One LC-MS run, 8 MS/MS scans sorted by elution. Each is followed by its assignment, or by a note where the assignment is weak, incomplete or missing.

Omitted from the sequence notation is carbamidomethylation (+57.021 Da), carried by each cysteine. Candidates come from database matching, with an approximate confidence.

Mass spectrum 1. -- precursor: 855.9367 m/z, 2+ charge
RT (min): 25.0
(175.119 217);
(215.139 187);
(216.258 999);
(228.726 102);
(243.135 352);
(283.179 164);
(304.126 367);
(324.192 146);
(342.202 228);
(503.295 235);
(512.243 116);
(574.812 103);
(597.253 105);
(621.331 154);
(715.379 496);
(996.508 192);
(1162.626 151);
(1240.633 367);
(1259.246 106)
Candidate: ELVEPGKQDPDSLQR - strong, 90%
Fragment assignments: {"175.119": "y1", "215.139": "a2", "243.135": "b2", "283.179": "int. PGK", "324.192": "b3-H2O", "342.202": "b3", "503.295": "y4", "715.379": "y6", "996.508": "b9", "1240.633": "y11"}

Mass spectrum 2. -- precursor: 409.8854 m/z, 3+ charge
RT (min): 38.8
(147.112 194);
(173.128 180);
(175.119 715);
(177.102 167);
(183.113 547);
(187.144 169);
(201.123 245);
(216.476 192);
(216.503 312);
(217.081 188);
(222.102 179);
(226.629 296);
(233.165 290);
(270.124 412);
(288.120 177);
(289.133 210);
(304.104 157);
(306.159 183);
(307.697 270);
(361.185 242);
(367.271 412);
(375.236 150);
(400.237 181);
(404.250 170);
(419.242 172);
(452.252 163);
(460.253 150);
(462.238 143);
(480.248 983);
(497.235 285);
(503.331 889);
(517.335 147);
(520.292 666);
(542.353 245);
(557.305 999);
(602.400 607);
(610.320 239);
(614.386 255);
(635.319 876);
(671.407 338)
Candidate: RWHIDTIMR - very strong, 99%
Fragment assignments: {"175.119": "y1", "289.133": "y2-NH3", "306.159": "y2", "419.242": "y3", "452.252": "a3", "462.238": "b3-H2O", "480.248": "b3", "520.292": "y4", "635.319": "y5"}

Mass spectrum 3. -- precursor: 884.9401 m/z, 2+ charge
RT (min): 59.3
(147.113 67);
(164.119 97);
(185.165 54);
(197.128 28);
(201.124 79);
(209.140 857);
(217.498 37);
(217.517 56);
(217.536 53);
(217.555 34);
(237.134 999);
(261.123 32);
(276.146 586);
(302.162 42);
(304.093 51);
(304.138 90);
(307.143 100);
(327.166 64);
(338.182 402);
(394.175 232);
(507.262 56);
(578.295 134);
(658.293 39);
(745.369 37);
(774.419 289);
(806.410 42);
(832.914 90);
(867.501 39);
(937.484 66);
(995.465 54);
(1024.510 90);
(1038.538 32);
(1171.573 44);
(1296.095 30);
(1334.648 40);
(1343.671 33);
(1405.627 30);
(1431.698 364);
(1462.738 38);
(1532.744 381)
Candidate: HVTPYFSYPVAISCK - very strong, 99%
Fragment assignments: {"147.113": "y1", "197.128": "int. PV", "201.124": "int. VT", "209.140": "a2", "237.134": "b2", "261.123": "int. PY", "307.143": "y2", "338.182": "b3", "394.175": "y3", "507.262": "y4", "578.295": "y5", "745.369": "b6", "774.419": "y7", "937.484": "y8", "995.465": "b8", "1024.510": "y9", "1171.573": "y10", "1334.648": "y11", "1431.698": "y12", "1462.738": "b13", "1532.744": "y13"}

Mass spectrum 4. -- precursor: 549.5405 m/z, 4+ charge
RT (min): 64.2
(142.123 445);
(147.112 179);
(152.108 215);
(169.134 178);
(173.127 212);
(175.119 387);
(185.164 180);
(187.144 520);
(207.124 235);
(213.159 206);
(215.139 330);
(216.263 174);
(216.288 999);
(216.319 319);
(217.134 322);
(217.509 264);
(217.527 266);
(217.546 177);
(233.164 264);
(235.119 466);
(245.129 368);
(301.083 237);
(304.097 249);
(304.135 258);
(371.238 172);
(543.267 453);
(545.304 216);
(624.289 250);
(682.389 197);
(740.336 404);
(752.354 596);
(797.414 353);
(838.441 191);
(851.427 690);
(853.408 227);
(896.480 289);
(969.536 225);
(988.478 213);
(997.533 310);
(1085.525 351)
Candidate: ITLRPVDDSLPHVQNFGMR - strong, 90%
Fragment assignments: {"175.119": "y1", "187.144": "a2", "215.139": "b2", "304.135": "y5-NH3++", "371.238": "int. TLR", "543.267": "y9++", "624.289": "y5", "752.354": "y6", "851.427": "y7", "969.536": "a9", "988.478": "y8", "997.533": "b9", "1085.525": "y9"}

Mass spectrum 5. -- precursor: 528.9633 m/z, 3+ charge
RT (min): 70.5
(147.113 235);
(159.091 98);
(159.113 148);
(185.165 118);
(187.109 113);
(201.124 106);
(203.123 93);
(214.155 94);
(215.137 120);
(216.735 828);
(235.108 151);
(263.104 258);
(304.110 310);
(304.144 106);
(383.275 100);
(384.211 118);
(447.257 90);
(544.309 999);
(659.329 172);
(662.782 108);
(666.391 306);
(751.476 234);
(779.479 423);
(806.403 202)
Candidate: LRIPEGLFDPSNVK - very strong, 99%
Fragment assignments: {"147.113": "y1", "235.108": "int. FD-CO", "263.104": "int. FD", "383.275": "b3", "447.257": "y4", "544.309": "y5", "659.329": "y6", "666.391": "b6", "751.476": "a7", "779.479": "b7", "806.403": "y7"}

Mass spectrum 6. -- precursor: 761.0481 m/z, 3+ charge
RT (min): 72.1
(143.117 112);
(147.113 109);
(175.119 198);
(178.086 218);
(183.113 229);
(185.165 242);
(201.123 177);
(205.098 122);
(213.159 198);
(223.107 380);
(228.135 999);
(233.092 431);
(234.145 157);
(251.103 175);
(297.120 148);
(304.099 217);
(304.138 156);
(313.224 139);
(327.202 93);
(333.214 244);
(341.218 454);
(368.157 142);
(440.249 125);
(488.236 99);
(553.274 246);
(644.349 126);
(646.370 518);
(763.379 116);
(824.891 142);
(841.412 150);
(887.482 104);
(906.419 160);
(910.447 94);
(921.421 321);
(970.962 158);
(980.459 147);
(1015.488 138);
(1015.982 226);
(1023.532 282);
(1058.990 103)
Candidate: GAVLVCDMSSNFLSRPVDVSK - strong, 90%
Fragment assignments: {"147.113": "y1", "228.135": "b3", "234.145": "y2", "313.224": "a4", "333.214": "y3", "341.218": "b4", "841.412": "y15++", "887.482": "y8", "921.421": "y16++", "970.962": "y17++", "1015.488": "b19-H2O++", "1015.982": "b19-NH3++"}

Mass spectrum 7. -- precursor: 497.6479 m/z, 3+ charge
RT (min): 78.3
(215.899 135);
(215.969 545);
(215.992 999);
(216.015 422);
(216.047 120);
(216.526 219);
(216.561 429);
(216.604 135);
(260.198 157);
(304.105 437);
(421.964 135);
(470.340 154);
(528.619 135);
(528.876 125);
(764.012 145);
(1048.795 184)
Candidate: KLPQVENVLPLLK - weak, 60%; something else - weak, 40%
Fragment assignments: {"260.198": "y2", "470.340": "y4"}

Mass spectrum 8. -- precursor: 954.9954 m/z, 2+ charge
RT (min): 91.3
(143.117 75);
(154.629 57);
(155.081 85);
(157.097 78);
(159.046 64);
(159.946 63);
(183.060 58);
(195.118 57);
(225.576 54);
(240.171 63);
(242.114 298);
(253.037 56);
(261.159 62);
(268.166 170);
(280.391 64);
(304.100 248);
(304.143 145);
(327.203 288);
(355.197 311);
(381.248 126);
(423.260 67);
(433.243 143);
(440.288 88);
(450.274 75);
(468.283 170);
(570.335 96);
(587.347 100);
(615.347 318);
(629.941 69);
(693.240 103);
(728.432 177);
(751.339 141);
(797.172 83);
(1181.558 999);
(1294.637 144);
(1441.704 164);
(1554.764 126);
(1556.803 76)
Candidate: SPGIIFIPGYISNMNGTK - strong, 90%
Fragment assignments: {"155.081": "int. PG", "157.097": "a2", "242.114": "b3", "261.159": "int. IF", "268.166": "int. PGI", "327.203": "a4", "355.197": "b4", "381.248": "int. PGII", "440.288": "a5", "450.274": "b5-H2O", "468.283": "b5", "615.347": "b6", "728.432": "b7", "751.339": "y7", "1181.558": "y11", "1294.637": "y12", "1441.704": "y13"}

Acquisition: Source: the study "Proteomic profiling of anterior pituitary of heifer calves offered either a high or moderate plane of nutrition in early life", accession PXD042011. The sample derives from Bos taurus. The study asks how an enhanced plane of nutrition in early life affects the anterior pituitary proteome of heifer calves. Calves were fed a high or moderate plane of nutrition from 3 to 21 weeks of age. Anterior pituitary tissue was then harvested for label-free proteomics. Recorded for this sample: material: anterior pituitary; time: 21 weeks of age. Protein cleavage by trypsin. Recorded with HCD fragmentation (instrument: Q Exactive HF).